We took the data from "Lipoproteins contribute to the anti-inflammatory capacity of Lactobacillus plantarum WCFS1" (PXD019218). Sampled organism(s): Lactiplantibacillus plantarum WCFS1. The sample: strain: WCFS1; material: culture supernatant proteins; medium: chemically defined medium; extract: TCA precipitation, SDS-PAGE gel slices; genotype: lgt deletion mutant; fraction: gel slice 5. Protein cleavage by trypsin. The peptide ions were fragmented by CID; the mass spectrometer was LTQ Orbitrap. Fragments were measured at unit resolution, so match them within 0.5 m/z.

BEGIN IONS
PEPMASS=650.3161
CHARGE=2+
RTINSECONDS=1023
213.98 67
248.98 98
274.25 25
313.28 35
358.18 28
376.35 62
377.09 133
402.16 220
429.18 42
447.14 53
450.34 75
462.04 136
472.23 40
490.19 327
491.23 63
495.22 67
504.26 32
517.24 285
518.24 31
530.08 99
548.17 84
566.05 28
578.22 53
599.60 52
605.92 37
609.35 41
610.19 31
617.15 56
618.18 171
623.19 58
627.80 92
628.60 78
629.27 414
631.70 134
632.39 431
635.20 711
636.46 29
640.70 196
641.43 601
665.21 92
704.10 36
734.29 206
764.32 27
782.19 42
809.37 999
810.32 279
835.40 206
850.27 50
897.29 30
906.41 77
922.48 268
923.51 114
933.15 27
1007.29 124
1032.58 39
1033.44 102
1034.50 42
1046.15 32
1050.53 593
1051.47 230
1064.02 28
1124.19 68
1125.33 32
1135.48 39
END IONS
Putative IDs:
  EYTATVGQTMAK: 0.99
Elemental formula: C55H90N14O20S | Theoretical neutral mass: 1298.6177 Da | Mass error: -0.0 ppm | Source protein: Lipase/esterase, subfamily of SGNH-hydrolases (lp_2960, F9US95) | Position in protein: 218-229 | Protein's organism: Lactiplantibacillus plantarum | Precursor neutral mass: 1298.618 Da | Order not fixed by the main ion series: E1-Y2, T9-K12
Fragment annotation:
635.20: y6
641.43: parent-H2O²⁺
734.29: y7
835.40: y8
618.18: y6-NH3
377.09: b3-NH3
1007.29: y10
665.21: b6
548.17: b5-H2O
906.41: y9
617.15: y6-H2O
447.14: b4-H2O
578.22: y5
850.27: b8
1135.48: b11-H2O
504.26: y10²⁺
566.05: b5